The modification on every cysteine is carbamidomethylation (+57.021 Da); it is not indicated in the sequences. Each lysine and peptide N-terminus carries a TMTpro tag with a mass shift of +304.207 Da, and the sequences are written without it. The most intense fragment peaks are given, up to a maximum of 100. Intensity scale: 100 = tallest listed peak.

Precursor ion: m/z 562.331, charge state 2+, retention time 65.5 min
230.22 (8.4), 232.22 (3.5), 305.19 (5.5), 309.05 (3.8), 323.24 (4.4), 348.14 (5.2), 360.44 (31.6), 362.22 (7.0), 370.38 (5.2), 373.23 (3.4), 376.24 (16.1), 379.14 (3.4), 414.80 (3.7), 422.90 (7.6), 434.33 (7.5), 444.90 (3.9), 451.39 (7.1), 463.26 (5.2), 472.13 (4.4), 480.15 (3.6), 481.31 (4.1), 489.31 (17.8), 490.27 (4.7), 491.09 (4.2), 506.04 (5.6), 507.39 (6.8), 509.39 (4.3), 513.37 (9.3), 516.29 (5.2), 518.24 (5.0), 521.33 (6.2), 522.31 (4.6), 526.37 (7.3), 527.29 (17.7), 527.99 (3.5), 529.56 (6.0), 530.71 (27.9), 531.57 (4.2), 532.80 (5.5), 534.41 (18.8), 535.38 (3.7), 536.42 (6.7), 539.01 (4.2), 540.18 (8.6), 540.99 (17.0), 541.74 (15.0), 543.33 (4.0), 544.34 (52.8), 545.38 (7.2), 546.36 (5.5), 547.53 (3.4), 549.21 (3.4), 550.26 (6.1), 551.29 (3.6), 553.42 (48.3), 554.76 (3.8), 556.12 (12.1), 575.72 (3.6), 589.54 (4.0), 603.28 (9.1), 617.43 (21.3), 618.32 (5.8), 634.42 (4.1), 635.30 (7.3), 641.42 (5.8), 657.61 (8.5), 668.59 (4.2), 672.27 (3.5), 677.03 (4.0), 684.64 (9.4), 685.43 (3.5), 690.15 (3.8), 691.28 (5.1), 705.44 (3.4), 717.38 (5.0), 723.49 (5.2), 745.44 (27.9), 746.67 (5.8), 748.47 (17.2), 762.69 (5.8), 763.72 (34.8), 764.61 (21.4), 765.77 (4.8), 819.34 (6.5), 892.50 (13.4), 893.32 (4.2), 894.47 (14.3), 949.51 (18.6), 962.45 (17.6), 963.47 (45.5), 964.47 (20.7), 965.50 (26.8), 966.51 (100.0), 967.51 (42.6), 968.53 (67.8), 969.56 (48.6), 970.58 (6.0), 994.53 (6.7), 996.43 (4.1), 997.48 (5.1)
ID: AIQQFGR (probable, 90%)
Modifications: only the fixed ones
Chemical formula: C44[13C]7H83N13[15N]2O13
Calculated mass: 1122.6470 Da
Share of listed intensity explained: 17%
Neutral mass: 1122.647 Da
Stretches of unproven order: none
Marked peaks:
y2 +GR 232.22
y3 +F 379.14
y5 +QQ 635.30
y6 +I 748.47
b1 +A 376.24
b2 +I 489.31
b3 +Q 617.43
b4 +Q 745.44
b5 +F 892.50
b6 +G 949.51
y3-NH3 362.22
parent-H2O^2+ 553.42
b5 M+1 893.32

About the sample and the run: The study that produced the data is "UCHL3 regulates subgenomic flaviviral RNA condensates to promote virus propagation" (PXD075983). The sample was obtained from Homo sapiens. Recorded for this sample: strain: HEK293; material: streptavidin pulldown of cell lysate; extract: biotinylated proteins (BASU proximity labelling, streptavidin enrichment); mixed conditions: ZIKV sfRNA-BoxB or control RNA motif, Zika virus or mock infection. For digestion, trypsin was used. Fragment spectra were generated by CID and measured on Q Exactive HF. Low-resolution MS/MS; allow 0.5 m/z on fragment masses.